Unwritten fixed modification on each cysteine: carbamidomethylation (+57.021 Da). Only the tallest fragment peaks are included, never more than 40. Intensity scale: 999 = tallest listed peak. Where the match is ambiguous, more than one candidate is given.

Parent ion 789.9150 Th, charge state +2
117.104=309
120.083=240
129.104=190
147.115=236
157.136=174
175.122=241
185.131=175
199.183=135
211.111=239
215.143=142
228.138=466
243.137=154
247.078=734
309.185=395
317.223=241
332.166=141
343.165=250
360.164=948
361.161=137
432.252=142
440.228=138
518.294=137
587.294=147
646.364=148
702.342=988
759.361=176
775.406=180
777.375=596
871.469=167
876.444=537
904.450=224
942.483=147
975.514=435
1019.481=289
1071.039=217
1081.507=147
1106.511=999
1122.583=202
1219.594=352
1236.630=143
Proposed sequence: AGITNFVVGW[+15.9949]QSAGR (35%)
Peaks accounted for:
117.104=309 [unknown]
120.083=240 [imm. F]
129.104=190 [unknown]
147.115=236 [unknown]
157.136=174 [unknown]
175.122=241 [y1]
185.131=175 [unknown]
199.183=135 [unknown]
211.111=239 [unknown]
215.143=142 [unknown]
228.138=466 [unknown]
243.137=154 [unknown]
247.078=734 [unknown]
309.185=395 [unknown]
317.223=241 [unknown]
332.166=141 [unknown]
343.165=250 [unknown]
360.164=948 [unknown]
361.161=137 [unknown]
432.252=142 [unknown]
440.228=138 [unknown]
518.294=137 [unknown]
587.294=147 [b6-NH3]
646.364=148 [unknown]
702.342=988 [y6-H2O]
759.361=176 [y7-H2O]
775.406=180 [unknown]
777.375=596 [y7]
871.469=167 [unknown]
876.444=537 [y8]
904.450=224 [unknown]
942.483=147 [unknown]
975.514=435 [y9]
1019.481=289 [unknown]
1071.039=217 [unknown]
1081.507=147 [unknown]
1106.511=999 [unknown]
1122.583=202 [y10]
1219.594=352 [y11-NH3]
1236.630=143 [y11]

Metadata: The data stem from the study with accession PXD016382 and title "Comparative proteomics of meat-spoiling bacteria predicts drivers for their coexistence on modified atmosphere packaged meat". Conditions of this sample: material: bacterial cells; medium: meat simulation medium; time: exponential growth phase. For digestion, trypsin was used. Spectra from Q Exactive HF-X, fragmentation method HCD.